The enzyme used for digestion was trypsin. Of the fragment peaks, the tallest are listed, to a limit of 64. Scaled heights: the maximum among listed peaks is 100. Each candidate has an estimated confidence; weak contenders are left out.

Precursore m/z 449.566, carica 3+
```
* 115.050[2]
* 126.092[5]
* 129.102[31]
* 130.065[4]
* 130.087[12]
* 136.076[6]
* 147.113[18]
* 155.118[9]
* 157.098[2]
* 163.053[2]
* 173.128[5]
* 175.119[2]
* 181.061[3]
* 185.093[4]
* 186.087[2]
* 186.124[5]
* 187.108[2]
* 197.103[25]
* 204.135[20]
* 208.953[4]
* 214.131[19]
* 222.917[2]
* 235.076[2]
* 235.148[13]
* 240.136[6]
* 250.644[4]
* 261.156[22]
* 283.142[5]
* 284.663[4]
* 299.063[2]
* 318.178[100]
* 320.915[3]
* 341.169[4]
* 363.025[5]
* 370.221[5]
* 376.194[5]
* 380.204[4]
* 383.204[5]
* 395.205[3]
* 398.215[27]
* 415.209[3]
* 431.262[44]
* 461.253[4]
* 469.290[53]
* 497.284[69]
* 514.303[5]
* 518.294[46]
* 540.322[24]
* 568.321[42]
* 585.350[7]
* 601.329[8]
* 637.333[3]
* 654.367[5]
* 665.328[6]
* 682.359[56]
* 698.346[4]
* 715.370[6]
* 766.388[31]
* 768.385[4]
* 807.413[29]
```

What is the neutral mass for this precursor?
Multiplying (m/z − 1.00728) by 3 gives a neutral mass of 1345.676 Da.

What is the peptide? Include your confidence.
GRPSVANM(ox)SLGGGK, probability 0.99

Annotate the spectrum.
- y_1, 147.113
- y_2, 204.135
- y_3, 261.156
- y_4, 318.178
- y_5, 431.262
- y_6, 518.294
- y_7, 665.328
- b_2, 214.131
- b_4, 398.215
- b_5, 497.284
- b_6, 568.321
- b_6++, 284.663
- b_7, 682.359
- y_1-H2O, 129.102
- y_1-NH3, 130.087
- y_2-H2O, 186.124
- y_2-NH3, 187.108
- y_6-H2O++, 250.644
- y_7-CH4SO, 601.329
- y_8-CH4SO, 715.370
- b_2-NH3, 197.103
- b_4-H2O, 380.204
- a_4, 370.221
- a_5, 469.290
- a_6, 540.322
- a_7, 654.367
- internal GG, 115.050
- internal PS-CO, 157.098
- internal PS, 185.093
- internal AN, 186.087
- internal M(ox)S, 235.076

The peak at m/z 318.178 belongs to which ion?
The ion y_4 accounts for m/z 318.178: the last 4 residues (GGGK), charge 1+.

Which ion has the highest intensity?
m/z: 318.178 | Ion: y_4 | Description: the last 4 residues (GGGK), charge 1+

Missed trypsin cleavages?
Zero missed sites.

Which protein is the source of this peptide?
Serine proteinase (ACA1_155550, L8H1H6), residues 191 to 204.